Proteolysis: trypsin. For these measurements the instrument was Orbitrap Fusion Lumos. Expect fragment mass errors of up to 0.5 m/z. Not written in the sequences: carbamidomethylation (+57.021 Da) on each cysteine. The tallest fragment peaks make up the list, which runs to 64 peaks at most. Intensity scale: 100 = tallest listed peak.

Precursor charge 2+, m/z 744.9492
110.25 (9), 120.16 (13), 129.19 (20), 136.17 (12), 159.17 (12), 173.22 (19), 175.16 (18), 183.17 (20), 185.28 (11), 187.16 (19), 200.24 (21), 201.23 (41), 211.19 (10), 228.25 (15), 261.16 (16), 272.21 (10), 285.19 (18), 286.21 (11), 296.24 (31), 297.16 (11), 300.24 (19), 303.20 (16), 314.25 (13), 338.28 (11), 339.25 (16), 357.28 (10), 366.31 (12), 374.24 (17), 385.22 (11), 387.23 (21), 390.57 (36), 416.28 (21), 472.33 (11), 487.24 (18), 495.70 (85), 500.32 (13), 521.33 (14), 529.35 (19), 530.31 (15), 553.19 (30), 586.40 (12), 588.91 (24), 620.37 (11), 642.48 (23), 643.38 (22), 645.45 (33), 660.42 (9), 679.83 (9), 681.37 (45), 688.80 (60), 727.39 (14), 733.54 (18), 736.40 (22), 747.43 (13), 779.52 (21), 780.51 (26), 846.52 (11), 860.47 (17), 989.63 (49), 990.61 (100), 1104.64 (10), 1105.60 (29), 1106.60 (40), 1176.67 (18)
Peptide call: ISLADPLHLILGAR, likely, 65% or ISLADPLHLIIGAR, unlikely, 35%
I/L variants: identical fragment masses.
Neutral mass: 1487.884 Da
Interpreted peaks, taking the likeliest candidate:
a2 173.22
y1 175.16
b2-H2O 183.17
b2 201.23
y2-H2O 228.25
y3-H2O 285.19
b3-H2O 296.24
y3 303.20
b3 314.25
a4 357.28
b4 385.22
y7²⁺ 390.57
y4 416.28
a5 472.33
y9²⁺ 495.70
b5 500.32
y5 529.35
y6 642.48
y13²⁺ 688.80
y7 779.52
y9 989.63
y10 1104.64